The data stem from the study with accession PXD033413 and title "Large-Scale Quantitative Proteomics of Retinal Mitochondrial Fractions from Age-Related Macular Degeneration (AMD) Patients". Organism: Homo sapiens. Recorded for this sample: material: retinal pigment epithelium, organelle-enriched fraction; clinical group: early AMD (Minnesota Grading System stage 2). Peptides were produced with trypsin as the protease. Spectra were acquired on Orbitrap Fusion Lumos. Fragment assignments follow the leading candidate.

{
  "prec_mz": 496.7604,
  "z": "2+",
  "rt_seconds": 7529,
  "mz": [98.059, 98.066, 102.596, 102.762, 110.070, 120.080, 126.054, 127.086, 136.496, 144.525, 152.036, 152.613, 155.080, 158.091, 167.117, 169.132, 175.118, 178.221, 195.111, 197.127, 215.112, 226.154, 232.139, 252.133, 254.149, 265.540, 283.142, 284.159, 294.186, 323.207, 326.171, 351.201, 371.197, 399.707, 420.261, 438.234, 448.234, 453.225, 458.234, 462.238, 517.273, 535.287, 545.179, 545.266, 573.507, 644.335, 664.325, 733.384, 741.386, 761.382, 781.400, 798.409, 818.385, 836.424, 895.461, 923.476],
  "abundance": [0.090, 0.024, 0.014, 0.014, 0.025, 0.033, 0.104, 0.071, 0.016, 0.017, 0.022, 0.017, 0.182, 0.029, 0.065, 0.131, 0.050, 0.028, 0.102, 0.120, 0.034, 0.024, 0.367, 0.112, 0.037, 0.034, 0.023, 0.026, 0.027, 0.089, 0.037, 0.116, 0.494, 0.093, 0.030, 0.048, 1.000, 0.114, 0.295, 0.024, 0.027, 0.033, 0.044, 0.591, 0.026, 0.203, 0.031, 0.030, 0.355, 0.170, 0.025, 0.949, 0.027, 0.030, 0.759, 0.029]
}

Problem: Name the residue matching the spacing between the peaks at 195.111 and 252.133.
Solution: With a residue mass of 57.021, glycine (G) matches the gap of 57.022.

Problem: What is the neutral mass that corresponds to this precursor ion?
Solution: 991.506 Da, found by subtracting 1.00728 from the m/z and multiplying the difference by 2.

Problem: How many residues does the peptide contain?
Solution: The peptide is 10 residues long.

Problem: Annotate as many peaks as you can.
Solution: 175.12 [y_1], 232.14 [y_2], 458.23 [y_4], 545.27 [y_5], 644.34 [y_6], 741.39 [y_7], 371.20 [y_7^2], 798.41 [y_8], 399.71 [y_8^2], 895.46 [y_9], 448.23 [y_9^2], 195.11 [b_2], 252.13 [b_3], 535.29 [b_6], 761.38 [b_8], 158.09 [y_1-17], 215.11 [y_2-17], 517.27 [b_6-18], 167.12 [a_2], 733.38 [a_8], 127.09 [int(PG-28)], 155.08 [int(PG)], 169.13 [int(PV-28)], 197.13 [int(PV)], 254.15 [int(GPV)], 284.16 [int(PVS)], 351.20 [int(PGPV)], 438.23 [int(PGPVS)]

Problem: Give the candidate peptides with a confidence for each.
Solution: PPGPVSPEGR
Est. probability: 99%

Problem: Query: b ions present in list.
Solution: b2, b3, b6 and b8.

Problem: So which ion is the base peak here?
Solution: Peak m/z 448.234 -> y_9^2: the last 9 residues (PGPVSPEGR), charge 2+.

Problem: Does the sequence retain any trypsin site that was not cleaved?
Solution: No.

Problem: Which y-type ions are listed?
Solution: y1, y2, y4, y5, y6, y7, y8 and y9.